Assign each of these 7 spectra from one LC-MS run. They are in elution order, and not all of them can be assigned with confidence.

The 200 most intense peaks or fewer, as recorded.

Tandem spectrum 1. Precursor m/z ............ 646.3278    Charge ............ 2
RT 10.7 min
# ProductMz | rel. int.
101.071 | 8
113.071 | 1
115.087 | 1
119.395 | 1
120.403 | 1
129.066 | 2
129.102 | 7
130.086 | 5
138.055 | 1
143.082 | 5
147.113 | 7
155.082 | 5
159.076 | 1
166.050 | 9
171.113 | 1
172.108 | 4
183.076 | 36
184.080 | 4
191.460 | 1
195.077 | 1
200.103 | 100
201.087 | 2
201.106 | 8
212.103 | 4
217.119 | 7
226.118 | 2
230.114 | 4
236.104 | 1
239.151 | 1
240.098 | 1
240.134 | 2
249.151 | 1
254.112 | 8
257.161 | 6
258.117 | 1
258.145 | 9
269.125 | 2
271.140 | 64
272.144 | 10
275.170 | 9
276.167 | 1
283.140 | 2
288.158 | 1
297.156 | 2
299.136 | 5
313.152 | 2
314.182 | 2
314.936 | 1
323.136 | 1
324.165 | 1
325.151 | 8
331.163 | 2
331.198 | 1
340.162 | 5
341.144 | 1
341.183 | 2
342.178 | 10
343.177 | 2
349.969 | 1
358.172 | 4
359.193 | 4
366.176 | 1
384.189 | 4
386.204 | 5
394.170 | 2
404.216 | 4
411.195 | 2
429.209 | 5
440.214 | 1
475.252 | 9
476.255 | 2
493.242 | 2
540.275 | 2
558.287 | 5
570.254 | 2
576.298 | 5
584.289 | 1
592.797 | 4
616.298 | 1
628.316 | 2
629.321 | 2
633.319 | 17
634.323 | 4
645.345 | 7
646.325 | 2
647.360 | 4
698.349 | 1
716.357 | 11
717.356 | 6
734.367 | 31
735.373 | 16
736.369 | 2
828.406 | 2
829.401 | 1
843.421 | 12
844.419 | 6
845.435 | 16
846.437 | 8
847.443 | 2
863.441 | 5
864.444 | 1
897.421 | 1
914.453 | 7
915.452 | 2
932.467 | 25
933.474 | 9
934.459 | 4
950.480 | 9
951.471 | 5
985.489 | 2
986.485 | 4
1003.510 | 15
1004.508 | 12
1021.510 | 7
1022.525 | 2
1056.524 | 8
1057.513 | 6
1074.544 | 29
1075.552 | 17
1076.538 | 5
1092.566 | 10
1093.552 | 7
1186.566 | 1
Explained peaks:
a1: 101.071
int(AA-CO): 115.087
y1-H2O: 129.102
y1-NH3: 130.086
int(AA): 143.082
y1: 147.113
int(AS): 159.076
a2: 172.108
b2-NH3: 183.076
b2-NH3 isotope: 184.080
b2: 200.103
int(AQ[Deamidated]): 201.087
b2 isotope: 201.106
int(AAS-H2O): 212.103
int(AAS): 230.114
b3-NH3: 254.112
b3: 271.140
b3 isotope: 272.144
a4: 314.182
b4-H2O: 324.165
b4-NH3: 325.151
int(TAAS): 331.163
b4: 342.178
prec++: 646.325
y10-H2O: 932.467
y10-H2O isotope: 933.474
y10: 950.480
y11-H2O: 1003.510
y11-H2O isotope: 1004.508
y11: 1021.510
y12-H2O: 1074.544
y12-H2O isotope: 1075.552
Rank 1: QAAATAASTAQ[Deamidated]TAK (weak)

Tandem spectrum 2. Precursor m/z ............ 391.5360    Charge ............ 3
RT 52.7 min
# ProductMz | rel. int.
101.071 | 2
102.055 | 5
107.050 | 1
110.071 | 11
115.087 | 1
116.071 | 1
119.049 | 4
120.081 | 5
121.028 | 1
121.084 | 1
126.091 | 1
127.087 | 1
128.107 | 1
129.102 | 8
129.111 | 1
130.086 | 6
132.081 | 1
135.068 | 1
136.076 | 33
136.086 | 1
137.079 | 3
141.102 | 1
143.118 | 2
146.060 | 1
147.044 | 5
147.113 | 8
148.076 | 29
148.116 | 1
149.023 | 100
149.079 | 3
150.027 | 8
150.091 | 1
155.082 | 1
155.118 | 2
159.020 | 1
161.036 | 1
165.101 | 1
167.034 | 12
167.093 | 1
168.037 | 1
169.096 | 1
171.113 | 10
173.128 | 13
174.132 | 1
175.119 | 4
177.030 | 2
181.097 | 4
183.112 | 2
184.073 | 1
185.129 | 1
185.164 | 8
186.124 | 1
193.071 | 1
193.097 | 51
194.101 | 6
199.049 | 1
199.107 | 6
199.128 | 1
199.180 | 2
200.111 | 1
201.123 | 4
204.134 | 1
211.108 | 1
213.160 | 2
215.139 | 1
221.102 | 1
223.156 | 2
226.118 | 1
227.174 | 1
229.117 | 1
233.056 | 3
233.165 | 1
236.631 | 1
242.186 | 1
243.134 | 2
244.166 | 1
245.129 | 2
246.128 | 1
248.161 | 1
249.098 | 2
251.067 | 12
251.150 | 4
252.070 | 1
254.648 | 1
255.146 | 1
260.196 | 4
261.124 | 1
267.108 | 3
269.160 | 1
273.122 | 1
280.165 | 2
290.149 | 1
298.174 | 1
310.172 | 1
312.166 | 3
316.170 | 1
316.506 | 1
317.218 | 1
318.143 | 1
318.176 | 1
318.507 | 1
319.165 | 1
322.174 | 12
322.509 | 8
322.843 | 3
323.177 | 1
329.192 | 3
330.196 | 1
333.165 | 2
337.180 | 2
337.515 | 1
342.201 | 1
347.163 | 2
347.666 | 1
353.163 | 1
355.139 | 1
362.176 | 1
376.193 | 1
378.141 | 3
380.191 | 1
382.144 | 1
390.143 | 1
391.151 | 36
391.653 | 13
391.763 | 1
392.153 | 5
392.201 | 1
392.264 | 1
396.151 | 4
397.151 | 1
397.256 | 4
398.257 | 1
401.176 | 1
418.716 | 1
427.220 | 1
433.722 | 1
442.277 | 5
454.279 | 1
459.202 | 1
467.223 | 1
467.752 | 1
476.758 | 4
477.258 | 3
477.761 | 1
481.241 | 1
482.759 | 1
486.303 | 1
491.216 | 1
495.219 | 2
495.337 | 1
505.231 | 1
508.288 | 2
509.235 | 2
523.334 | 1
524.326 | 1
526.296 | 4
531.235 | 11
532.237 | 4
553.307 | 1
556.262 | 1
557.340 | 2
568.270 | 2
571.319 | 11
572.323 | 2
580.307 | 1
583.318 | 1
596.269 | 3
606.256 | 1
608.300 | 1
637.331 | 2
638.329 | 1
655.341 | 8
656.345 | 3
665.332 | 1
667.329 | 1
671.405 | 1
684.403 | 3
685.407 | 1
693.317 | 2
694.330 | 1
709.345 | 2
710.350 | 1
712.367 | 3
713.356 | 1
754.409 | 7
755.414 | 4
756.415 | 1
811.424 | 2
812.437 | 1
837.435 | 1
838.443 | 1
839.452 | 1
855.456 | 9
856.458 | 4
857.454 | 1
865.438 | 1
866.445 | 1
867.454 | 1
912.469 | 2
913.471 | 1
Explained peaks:
immonium E: 102.055
immonium H: 110.071
y1-H2O: 129.102
y1-NH3: 130.086
immonium Y: 136.076
immonium Y isotope: 137.079
y1: 147.113
y1 isotope: 148.116
a1: 193.097
a1 isotope: 194.101
y2-H2O: 242.186
y4-H2O++: 254.648
y2: 260.196
int(PTV-H2O): 280.165
a2: 290.149
int(PTV): 298.174
b2: 318.143
y8+++: 318.176
y8+++ isotope: 318.507
y5-H2O++: 319.165
int(EEH-H2O): 378.141
int(EHL): 380.191
int(EEH): 396.151
int(EEH) isotope: 397.151
y3: 397.256
y3 isotope: 398.257
int(PTVE): 427.220
y8-H2O++: 467.752
y8++: 476.758
y8++ isotope: 477.258
y8++ 2nd isotope: 477.761
int(VEEH): 495.219
y4-H2O: 508.288
int(EEHL): 509.235
y4: 526.296
int(PTVEE): 556.262
y5-H2O: 637.331
y5-H2O isotope: 638.329
y5: 655.341
y5 isotope: 656.345
int(PTVEEH): 693.317
y6: 754.409
y6 isotope: 755.414
y6 2nd isotope: 756.415
y7: 855.456
y7 isotope: 856.458
y7 2nd isotope: 857.454
Rank 1: [Carbamidomethyl]-YPTVEEHLK (moderate)

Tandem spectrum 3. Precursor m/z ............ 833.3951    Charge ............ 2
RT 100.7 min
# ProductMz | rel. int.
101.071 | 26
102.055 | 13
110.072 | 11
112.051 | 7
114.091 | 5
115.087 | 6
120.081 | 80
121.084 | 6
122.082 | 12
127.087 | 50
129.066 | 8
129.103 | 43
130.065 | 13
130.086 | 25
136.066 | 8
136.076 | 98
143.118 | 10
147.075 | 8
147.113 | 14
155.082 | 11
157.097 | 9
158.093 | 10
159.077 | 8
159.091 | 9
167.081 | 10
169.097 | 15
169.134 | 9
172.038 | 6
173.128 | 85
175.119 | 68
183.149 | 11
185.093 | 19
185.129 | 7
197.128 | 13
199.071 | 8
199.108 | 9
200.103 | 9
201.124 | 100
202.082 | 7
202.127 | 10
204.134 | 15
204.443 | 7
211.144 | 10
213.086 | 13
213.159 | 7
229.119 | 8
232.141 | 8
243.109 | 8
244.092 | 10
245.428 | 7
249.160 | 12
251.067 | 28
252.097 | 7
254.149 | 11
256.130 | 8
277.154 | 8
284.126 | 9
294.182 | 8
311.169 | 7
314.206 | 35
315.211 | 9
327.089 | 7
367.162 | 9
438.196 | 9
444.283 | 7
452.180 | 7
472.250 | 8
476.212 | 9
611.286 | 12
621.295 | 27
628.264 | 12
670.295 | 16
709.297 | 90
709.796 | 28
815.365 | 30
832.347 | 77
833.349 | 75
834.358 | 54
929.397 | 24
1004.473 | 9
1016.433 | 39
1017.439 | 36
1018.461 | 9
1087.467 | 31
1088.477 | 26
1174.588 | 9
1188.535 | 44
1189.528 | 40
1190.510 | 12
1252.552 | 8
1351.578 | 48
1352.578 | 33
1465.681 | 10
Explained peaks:
immonium F: 120.081
immonium F isotope: 121.084
immonium Y: 136.076
y1-NH3: 158.093
int(AS): 159.077
a2: 173.128
y1: 175.119
b2: 201.124
int(SN): 202.082
b2 isotope: 202.127
int(IY-CO): 249.160
int(IY): 277.154
b3: 314.206
b3 isotope: 315.211
y5: 611.286
y7: 815.365
y8: 929.397
y9: 1016.433
y9 isotope: 1017.439
y10: 1087.467
y10 isotope: 1088.477
y11: 1188.535
y12: 1351.578
y12 isotope: 1352.578
Rank 1: SIIYTASNGFFSSDR isolated at M+1 (strong)

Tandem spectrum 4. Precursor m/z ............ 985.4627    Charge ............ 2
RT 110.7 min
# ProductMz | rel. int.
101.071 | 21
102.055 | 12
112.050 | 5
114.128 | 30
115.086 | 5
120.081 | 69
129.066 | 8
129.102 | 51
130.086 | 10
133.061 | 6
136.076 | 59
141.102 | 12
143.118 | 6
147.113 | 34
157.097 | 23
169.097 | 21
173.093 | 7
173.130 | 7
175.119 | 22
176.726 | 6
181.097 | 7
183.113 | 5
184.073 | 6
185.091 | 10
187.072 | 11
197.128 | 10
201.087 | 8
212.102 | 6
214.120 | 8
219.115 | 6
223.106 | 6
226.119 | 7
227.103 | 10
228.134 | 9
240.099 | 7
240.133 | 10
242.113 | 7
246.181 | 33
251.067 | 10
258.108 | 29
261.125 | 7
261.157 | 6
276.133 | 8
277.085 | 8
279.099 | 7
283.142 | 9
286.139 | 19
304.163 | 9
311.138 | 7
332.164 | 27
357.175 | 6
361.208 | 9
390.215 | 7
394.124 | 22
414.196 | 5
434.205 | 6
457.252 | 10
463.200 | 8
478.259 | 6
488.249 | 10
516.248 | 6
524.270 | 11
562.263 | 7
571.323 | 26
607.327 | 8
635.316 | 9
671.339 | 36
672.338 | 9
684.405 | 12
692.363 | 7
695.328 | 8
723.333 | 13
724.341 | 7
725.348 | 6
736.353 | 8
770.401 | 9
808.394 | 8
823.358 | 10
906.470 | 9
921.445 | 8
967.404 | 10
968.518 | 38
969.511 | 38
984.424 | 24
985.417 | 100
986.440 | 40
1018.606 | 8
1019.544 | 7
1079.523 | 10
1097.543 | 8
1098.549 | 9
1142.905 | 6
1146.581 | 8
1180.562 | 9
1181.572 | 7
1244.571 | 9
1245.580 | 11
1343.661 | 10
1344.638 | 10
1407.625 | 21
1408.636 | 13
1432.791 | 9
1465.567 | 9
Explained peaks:
immonium E: 102.055
immonium F: 120.081
a2: 129.102
y1-NH3: 130.086
immonium Y: 136.076
y1: 147.113
b2: 157.097
int(GEA-H2O): 240.099
y2: 246.181
int(GEA): 258.108
int(AGF): 276.133
b3: 286.139
b4: 357.175
y3: 361.208
b5: 414.196
y4: 524.270
y5: 671.339
y5 isotope: 672.338
y11-H2O++: 695.328
int(PTVFYD): 723.333
int(PTVFYD) isotope: 724.341
int(PTVFYD) 2nd isotope: 725.348
y6: 770.401
y8: 968.518
y9-H2O: 1079.523
y9: 1097.543
y9 isotope: 1098.549
y10: 1244.571
y10 isotope: 1245.580
y11: 1407.625
y11 isotope: 1408.636
Rank 1: VGEAGFYM[Oxidation]EPTVFYDVK isolated at M+2 (very strong)

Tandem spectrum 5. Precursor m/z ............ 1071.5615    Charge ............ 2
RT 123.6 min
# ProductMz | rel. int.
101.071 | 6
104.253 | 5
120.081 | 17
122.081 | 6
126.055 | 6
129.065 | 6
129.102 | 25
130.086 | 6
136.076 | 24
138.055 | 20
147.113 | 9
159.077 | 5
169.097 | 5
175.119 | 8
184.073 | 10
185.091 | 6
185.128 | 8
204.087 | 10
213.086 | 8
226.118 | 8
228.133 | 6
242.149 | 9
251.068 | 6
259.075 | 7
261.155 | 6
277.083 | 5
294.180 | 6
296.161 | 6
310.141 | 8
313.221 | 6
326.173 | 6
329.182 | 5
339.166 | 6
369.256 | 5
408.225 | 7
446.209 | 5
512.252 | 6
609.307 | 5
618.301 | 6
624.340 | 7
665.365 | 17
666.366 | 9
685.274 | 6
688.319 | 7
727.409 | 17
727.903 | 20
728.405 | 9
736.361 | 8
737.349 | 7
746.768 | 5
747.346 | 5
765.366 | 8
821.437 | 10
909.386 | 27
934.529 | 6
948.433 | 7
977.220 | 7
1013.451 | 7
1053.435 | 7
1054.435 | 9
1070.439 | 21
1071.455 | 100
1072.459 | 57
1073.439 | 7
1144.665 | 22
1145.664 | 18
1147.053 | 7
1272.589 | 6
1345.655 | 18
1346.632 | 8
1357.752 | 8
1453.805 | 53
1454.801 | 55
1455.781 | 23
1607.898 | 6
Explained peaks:
immonium F: 120.081
y1-H2O: 129.102
y1-NH3: 130.086
y1: 147.113
b2: 185.128
int(AGV): 228.133
b3: 242.149
y2: 261.155
int(PPD): 310.141
int(DPI): 326.173
y3: 408.225
y6: 665.365
y6 isotope: 666.366
b7: 688.319
y14++: 727.409
y8: 821.437
y9: 934.529
y11: 1144.665
y11 isotope: 1145.664
y14: 1453.805
y14 isotope: 1454.801
Rank 1: LAGVEM[Oxidation]APPDPILGVSVAFNK isolated at M+1 (strong)

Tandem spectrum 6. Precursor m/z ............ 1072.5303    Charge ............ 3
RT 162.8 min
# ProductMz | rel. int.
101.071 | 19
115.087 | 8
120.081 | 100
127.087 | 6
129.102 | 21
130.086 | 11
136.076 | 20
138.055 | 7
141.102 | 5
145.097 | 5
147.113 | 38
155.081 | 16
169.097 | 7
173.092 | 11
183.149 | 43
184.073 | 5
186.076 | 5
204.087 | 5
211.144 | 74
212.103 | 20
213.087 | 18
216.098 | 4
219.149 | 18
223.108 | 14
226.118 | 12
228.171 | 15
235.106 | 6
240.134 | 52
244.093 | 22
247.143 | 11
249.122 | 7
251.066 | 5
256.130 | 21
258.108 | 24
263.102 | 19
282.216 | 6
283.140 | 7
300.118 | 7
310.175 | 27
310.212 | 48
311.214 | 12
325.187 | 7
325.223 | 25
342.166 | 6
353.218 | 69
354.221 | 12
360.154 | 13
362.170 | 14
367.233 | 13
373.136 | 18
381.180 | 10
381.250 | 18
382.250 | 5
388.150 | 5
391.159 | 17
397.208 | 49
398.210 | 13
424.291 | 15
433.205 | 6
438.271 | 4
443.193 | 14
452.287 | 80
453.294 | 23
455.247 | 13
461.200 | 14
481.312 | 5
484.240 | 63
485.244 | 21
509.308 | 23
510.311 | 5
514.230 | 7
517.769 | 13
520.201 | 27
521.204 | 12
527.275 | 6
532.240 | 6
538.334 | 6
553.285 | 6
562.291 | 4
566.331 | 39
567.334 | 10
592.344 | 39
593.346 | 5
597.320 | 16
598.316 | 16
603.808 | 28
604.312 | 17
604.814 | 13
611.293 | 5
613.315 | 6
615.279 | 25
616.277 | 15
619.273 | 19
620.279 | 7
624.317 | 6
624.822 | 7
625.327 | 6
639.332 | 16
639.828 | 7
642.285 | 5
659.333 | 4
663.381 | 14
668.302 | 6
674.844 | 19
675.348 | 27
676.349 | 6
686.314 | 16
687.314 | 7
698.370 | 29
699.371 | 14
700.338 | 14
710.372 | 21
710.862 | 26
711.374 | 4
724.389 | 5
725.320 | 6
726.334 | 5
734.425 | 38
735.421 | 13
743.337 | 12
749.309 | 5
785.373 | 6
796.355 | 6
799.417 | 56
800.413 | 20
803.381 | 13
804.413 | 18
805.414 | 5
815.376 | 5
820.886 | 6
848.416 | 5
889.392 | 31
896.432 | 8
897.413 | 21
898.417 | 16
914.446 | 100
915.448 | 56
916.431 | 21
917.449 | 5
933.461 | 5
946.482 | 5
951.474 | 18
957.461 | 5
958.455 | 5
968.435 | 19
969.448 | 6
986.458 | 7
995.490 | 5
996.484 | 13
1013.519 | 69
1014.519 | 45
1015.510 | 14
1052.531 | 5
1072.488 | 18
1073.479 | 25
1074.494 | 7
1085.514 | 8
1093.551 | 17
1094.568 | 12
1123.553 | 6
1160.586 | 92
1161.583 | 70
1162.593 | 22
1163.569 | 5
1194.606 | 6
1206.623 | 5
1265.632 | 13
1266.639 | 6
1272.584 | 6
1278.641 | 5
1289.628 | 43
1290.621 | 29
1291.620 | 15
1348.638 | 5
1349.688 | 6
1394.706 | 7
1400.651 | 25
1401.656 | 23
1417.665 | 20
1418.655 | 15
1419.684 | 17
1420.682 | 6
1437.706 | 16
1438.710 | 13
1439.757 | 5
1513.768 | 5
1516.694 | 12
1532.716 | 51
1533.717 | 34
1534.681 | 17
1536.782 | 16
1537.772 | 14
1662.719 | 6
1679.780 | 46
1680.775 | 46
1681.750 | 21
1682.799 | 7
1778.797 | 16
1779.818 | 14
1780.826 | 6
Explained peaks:
immonium Q: 101.071
a2: 115.087
immonium F: 120.081
int(GP-CO): 127.087
y1-H2O: 129.102
y1-NH3: 130.086
immonium Y: 136.076
int(AP-CO): 141.102
int(TA-CO): 145.097
y1: 147.113
int(GP): 155.081
int(AP): 169.097
int(TA): 173.092
int(PL-CO): 183.149
int(PL): 211.144
int(GGP): 212.103
int(PD): 213.087
int(DQ-CO): 216.098
int(VF-CO): 219.149
int(GPA): 226.118
int(DF-CO): 235.106
b3: 240.134
int(DQ): 244.093
int(VF): 247.143
int(FT): 249.122
int(QE): 258.108
int(DF): 263.102
int(GGPA): 283.140
y2: 310.175
int(PLV): 310.212
int(PLV) isotope: 311.214
a4: 325.223
b4: 353.218
b4 isotope: 354.221
int(PDF): 360.154
int(VFD): 362.170
int(PLVG): 367.233
int(DQE): 373.136
int(PAPD): 381.180
int(APLV): 381.250
int(APLV) isotope: 382.250
int(FDQ): 391.159
y3: 397.208
y3 isotope: 398.210
a5: 424.291
int(AVFD): 433.205
b5: 452.287
b5 isotope: 453.294
int(PDFT): 461.200
a6: 481.312
y4: 484.240
y4 isotope: 485.244
b6: 509.308
b6 isotope: 510.311
int(FDQE): 520.201
int(FDQE) isotope: 521.204
int(PDFTA): 532.240
a7: 538.334
b7: 566.331
b7 isotope: 567.334
y5: 597.320
b8: 663.381
y6: 698.370
y6 isotope: 699.371
y12-H2O++: 700.338
b9: 734.425
y7: 799.417
y7 isotope: 800.413
y8-H2O: 896.432
y8-NH3: 897.413
y8-NH3 isotope: 898.417
y8: 914.446
y8 isotope: 915.448
y16-H2O++: 916.431
y9-H2O: 995.490
y9-NH3: 996.484
y9: 1013.519
y9 isotope: 1014.519
b12: 1093.551
y10: 1160.586
y10 isotope: 1161.583
y10 2nd isotope: 1162.593
b13: 1194.606
y11-NH3: 1272.584
y11: 1289.628
y11 isotope: 1290.621
y11 2nd isotope: 1291.620
y12-NH3: 1400.651
y12-NH3 isotope: 1401.656
y12: 1417.665
y13: 1532.716
y13 isotope: 1533.717
b17: 1536.782
b17 isotope: 1537.772
y14: 1679.780
y14 isotope: 1680.775
Rank 1: AAPLVGGPAPDFTATAVFDQEFVDTTLSSYK (very strong)

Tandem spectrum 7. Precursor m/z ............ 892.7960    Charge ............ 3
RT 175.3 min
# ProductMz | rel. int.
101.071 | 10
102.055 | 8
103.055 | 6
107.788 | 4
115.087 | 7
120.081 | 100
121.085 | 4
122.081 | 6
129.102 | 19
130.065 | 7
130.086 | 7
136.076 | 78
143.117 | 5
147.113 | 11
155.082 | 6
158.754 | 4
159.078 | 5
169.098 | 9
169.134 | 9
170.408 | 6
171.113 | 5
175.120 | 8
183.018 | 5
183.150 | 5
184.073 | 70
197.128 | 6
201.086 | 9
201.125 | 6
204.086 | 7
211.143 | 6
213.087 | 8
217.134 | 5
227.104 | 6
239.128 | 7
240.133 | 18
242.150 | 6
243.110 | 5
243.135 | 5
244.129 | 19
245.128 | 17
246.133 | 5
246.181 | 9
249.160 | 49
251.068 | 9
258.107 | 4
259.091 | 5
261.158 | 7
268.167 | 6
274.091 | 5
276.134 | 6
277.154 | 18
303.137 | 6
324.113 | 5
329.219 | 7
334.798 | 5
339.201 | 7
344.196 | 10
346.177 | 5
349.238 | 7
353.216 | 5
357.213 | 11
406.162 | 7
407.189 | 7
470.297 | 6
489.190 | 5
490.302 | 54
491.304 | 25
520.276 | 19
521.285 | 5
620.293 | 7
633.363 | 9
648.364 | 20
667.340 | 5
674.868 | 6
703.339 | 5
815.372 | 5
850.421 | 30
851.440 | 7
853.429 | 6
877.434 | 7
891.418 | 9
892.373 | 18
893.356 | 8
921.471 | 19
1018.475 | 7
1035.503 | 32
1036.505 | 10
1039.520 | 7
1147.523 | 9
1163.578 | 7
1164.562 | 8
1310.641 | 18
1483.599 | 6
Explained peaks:
immonium Q: 101.071
immonium E: 102.055
immonium F: 120.081
immonium F isotope: 121.085
y1-H2O: 129.102
y1-NH3: 130.086
immonium Y: 136.076
y1: 147.113
int(AS): 159.078
y3++: 197.128
int(IS): 201.125
int(PF-CO): 217.134
int(QN): 243.110
int(SGV): 244.129
int(PF): 245.128
int(PF) isotope: 246.133
y2: 246.181
a2: 249.160
int(EE): 259.091
int(LF): 261.158
int(FQ): 276.134
b2: 277.154
int(PFV): 344.196
b3-H2O: 346.177
int(ISGV): 357.213
int(FEE): 406.162
y4: 490.302
y4 isotope: 491.304
b5: 520.276
b5 isotope: 521.285
b6: 633.363
y6: 648.364
y8: 850.421
y9: 921.471
y10-NH3: 1018.475
y10: 1035.503
y10 isotope: 1036.505
y11: 1163.578
y12: 1310.641
Rank 1: YISGVILFEETLFQNASDGTPFVK isolated at M+1 (very strong)

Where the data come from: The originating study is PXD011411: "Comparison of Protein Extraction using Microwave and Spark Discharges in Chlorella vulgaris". Derived from Chlorella vulgaris. Pellets bead-homogenised in TRIS/NaCl/TCEP buffer with CHAPS rinse; acetone precipitation, TCEP reduction, iodoacetamide alkylation, trypsin digestion, C18 stage-tip desalting; nano-LC reversed-phase C18 245 min gradient on Q Exactive, DDA Top10 HCD, label-free. Peptides were produced with trypsin as the protease. Instrument = Q Exactive; fragmentation = HCD.